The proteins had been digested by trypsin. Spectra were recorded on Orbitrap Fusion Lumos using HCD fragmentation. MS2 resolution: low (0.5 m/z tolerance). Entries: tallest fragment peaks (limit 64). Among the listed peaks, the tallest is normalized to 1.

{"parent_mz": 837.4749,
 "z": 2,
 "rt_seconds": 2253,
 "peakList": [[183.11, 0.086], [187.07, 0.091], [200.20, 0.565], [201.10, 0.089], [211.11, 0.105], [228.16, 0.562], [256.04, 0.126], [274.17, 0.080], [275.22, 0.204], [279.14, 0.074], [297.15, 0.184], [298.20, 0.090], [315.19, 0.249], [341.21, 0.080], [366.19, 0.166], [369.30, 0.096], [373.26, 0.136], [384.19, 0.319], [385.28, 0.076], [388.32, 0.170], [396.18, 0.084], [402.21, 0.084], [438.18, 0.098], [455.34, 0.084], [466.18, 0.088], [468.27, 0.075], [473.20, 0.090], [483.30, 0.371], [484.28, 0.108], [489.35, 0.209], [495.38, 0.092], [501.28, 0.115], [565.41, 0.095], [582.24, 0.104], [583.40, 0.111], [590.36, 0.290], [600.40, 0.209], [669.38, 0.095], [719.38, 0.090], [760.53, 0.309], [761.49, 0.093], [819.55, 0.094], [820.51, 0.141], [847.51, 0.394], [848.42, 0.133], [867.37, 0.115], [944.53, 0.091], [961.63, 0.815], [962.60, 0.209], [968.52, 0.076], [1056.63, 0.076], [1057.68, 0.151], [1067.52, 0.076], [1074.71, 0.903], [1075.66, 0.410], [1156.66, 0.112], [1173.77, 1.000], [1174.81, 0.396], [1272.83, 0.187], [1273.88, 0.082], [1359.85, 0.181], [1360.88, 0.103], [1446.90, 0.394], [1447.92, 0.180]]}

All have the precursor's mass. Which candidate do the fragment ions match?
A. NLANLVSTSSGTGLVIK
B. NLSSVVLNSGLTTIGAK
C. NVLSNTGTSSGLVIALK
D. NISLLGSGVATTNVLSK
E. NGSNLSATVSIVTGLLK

Answer: B
Matches among the b and y ions: 3 for A, 17 for B, 1 for C, 5 for D and 1 for E.

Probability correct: 99%
Peak annotations: a(2) at 200.20, b(2)-NH3 at 211.11, b(2) at 228.16, y(3) at 275.22, b(3)-H2O at 297.15, b(3) at 315.19, b(4)-H2O at 384.19, y(4) at 388.32, b(4) at 402.21, b(5)-H2O at 483.30, y(5) at 489.35, b(5) at 501.28, b(6)-NH3 at 583.40, y(6) at 590.36, b(6) at 600.40, y(8) at 760.53, y(8) M+1 at 761.49, y(9) at 847.51, y(9) M+1 at 848.42, y(10)-NH3 at 944.53, y(10) at 961.63, y(10) M+1 at 962.60, y(11)-NH3 at 1057.68, b(11)-NH3 at 1067.52, y(11) at 1074.71, y(11) M+1 at 1075.66, y(12) at 1173.77, y(12) M+1 at 1174.81, y(13) at 1272.83, y(13) M+1 at 1273.88, y(14) at 1359.85, y(14) M+1 at 1360.88, y(15) at 1446.90, y(15) M+1 at 1447.92